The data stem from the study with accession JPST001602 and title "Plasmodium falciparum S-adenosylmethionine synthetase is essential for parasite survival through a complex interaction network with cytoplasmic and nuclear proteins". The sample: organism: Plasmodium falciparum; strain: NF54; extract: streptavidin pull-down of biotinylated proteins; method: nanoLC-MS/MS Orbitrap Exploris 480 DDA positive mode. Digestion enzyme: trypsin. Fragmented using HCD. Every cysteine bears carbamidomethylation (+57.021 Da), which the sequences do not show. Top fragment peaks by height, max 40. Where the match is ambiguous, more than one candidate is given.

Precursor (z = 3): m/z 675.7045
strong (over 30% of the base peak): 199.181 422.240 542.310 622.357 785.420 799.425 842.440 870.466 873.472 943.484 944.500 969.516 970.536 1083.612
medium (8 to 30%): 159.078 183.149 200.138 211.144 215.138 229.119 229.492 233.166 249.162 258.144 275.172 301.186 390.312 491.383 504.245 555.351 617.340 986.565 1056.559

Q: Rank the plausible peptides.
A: KLEALEDAVLTGYSLFQK
Confidence: very strong, 99%

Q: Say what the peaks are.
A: 870.47 (b8); 969.52 (b9); 943.48 (y8); 842.44 (y7); 799.43 (b7); 622.36 (y5); 785.42 (y6); 422.24 (y3); 555.35 (b5); 258.14 (y2-NH3); 275.17 (y2); 215.14 (internal LT); 159.08 (internal TG)